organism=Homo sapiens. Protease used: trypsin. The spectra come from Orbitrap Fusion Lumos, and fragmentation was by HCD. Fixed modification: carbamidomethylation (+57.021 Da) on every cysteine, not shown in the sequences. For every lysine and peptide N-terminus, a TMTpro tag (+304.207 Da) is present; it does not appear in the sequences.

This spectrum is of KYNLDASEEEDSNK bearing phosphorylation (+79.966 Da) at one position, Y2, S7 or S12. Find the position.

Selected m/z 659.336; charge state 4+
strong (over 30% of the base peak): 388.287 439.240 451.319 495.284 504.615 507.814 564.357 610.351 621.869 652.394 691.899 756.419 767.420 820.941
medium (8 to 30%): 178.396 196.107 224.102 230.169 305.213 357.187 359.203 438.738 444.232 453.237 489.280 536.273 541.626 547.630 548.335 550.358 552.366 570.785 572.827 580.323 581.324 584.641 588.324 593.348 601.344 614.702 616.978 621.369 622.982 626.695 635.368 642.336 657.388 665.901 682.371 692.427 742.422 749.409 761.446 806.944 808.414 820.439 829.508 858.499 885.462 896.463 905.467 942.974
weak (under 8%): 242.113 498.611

The position is S7, as in KYNLDAS[+79.9663]EEEDSNK. b3(2+) at 507.814, b4(2+) at 564.357 and b5(2+) at 621.869 will fit S7 but will not fit Y2. What is seen for y3 at 652.394, y4 at 767.420 and y5 at 896.463 fits S7 and does not fit S12.

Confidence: near certain
Assigned peaks:
305.213,whole tag
451.319,y1
507.814,b3(2+)
548.335,y2-NH3
564.357,b4(2+)
621.869,b5(2+)
635.368,y3-NH3
652.394,y3
657.388,b6(2+)
691.899,b7-H3PO4(2+)
749.409,y4-H2O
756.419,b8-H3PO4(2+)
767.420,y4
820.941,b9-H3PO4(2+)
885.462,b10-H3PO4(2+)
896.463,y5
942.974,b11-H3PO4(2+)